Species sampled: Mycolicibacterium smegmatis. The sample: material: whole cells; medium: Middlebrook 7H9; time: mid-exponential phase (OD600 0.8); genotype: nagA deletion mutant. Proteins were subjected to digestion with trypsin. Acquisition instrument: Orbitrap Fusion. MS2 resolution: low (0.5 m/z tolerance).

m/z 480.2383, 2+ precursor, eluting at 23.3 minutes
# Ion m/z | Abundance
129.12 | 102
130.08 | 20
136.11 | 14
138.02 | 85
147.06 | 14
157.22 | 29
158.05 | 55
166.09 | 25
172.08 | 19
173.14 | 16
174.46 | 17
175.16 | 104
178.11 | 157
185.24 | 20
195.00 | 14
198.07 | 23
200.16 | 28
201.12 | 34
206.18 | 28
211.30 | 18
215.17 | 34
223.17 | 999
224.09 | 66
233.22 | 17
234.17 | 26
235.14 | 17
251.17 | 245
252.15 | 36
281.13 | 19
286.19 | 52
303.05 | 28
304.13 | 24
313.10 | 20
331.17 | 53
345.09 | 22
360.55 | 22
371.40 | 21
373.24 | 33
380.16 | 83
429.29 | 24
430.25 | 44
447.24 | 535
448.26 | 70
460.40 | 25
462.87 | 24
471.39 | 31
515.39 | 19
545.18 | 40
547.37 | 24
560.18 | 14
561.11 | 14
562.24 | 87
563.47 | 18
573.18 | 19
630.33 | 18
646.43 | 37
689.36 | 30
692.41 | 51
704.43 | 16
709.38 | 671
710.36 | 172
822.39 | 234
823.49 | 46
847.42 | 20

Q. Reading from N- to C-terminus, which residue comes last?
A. Arginine, written R.

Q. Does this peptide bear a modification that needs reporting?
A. The answer is no.

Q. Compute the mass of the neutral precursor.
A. 958.462 Da, which is the difference m/z − 1.00728 multiplied by 2.

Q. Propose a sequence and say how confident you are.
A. HIFDGSAGR (0.99)

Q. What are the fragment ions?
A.
  175.16 y1
  303.05 y3
  447.24 y5
  562.24 y6
  709.38 y7
  822.39 y8
  251.17 b2
  157.22 y1-H2O
  158.05 y1-NH3
  286.19 y3-NH3
  373.24 y4-NH3
  429.29 y5-H2O
  430.25 y5-NH3
  545.18 y6-NH3
  692.41 y7-NH3
  380.16 b3-H2O
  223.17 a2
  471.39 p-H2O^2
  448.26 y5 M+1
  823.49 y8 M+1